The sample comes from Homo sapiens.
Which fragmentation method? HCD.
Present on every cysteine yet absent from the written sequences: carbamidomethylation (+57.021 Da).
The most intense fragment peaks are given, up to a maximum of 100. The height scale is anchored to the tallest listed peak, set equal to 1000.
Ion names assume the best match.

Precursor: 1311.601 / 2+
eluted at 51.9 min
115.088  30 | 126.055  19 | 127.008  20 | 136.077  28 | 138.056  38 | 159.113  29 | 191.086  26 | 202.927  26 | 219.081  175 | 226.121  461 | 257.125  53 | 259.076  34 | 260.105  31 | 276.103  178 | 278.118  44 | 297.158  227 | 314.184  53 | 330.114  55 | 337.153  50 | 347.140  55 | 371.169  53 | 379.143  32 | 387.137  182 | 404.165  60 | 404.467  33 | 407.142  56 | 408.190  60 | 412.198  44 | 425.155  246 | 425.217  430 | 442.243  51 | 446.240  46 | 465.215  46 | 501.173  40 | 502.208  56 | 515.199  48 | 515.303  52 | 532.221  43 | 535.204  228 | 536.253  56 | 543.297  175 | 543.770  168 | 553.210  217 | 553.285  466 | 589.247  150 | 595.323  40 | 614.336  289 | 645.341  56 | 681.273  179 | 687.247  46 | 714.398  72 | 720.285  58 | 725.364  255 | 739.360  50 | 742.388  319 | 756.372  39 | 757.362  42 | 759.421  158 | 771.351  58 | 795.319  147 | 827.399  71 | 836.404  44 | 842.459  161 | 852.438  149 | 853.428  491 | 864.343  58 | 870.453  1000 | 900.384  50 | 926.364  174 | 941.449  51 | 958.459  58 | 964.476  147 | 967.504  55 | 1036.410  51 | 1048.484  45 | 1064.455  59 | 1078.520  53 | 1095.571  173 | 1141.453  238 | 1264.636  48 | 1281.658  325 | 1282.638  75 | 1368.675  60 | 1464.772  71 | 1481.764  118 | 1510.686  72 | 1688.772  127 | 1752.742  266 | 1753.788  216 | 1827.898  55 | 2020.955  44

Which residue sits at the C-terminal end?
M = methionine.

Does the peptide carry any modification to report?
Yes, the peptide is modified: oxidation on M20.

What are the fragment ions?
b8 870.453 | b8-NH3 853.428 | int(PQ) 226.121 | int(PQAQ) 425.217 | b11 1281.658 | b7 742.388 | b6 614.336 | y15 1752.742 | b7-NH3 725.364 | y4 425.155 | y10 1141.453 | int(PQA) 297.158 | y5 553.210 | y6 681.273 | int(QM(ox)) 276.103 | b5 543.297 | int(M(ox)A) 219.081 | y8 926.364 | b10 1095.571 | a8 842.459 | b8-H2O 852.438 | y7 795.319 | y15-CH4SO 1688.772 | b13 1481.764 | a7 714.398 | b12 1368.675 | int(QQM(ox)) 404.165 | int(QMNQ) 502.208 | y4-H2O 407.142 | b16 1827.898 | int(SQM) 347.140 | b9 967.504 | int(QQ) 257.125 | int(NQQ) 371.169 | a5 515.303 | b11-NH3 1264.636 | y3 278.118 | int(PQW) 412.198 | int(M(ox)A-CO) 191.086

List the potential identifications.
1) FGLPQAQQPQWSLSQMNQQM(ox)AGM	0.99

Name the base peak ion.
The annotation at m/z 870.453 is b8, which stands for the first 8 residues (FGLPQAQQ), charge 1+.

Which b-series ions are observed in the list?
b5, b6, b7, b8, b9, b10, b11, b12, b13 and b16.

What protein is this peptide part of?
Stromal membrane-associated protein 1 (SMAP1, Q8IYB5), residues 409 to 431.

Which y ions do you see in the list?
y3, y4, y5, y6, y7, y8, y10 and y15.